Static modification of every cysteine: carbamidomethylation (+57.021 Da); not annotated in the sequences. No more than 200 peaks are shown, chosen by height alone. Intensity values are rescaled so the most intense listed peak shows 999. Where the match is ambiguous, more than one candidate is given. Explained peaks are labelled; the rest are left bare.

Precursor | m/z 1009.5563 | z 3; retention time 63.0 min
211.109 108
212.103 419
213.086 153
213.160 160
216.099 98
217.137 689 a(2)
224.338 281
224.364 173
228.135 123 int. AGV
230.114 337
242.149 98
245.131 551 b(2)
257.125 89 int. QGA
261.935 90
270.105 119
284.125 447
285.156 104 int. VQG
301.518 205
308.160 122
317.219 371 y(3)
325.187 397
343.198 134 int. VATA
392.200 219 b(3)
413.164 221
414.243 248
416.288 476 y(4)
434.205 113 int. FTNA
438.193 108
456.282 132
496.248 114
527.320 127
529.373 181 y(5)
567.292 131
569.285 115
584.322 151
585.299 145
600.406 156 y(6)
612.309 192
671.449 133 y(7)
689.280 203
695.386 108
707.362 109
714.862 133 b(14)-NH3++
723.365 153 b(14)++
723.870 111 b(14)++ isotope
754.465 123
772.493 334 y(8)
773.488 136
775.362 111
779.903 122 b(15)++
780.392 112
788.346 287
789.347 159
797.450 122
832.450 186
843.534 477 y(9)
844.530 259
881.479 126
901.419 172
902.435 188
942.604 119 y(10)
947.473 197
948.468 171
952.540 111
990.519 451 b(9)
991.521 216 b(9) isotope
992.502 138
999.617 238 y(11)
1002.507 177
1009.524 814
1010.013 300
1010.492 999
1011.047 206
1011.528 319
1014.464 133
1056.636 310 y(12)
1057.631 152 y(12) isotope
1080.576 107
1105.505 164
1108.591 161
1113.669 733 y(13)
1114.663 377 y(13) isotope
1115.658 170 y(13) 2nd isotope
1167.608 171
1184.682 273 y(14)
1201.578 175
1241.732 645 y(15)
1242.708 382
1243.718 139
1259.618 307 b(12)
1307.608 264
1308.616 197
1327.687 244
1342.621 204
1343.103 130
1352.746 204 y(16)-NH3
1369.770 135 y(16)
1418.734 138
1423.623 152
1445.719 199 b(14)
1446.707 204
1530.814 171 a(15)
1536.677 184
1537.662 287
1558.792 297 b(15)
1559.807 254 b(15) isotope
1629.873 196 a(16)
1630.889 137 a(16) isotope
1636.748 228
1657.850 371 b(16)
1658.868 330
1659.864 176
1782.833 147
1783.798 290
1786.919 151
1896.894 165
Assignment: MLFTNAGVRPGDSVLVQGAGGGVATAAIVLGK (confidence 99%)
Chemical formula: C133H224N38O40S
Mass error: +2.9 ppm
Bond coverage: 20 of 31
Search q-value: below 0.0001
Precursor neutral mass: 3025.647 Da
Order not fixed by the main ion series: M1-L2, T4-R9, P10-D12, S13-V14, L30-K32

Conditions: Sampled organism(s): Streptomyces peucetius subsp. caesius. Proteins were subjected to digestion with trypsin. Note that the data were acquired on Q Exactive HF with HCD fragmentation.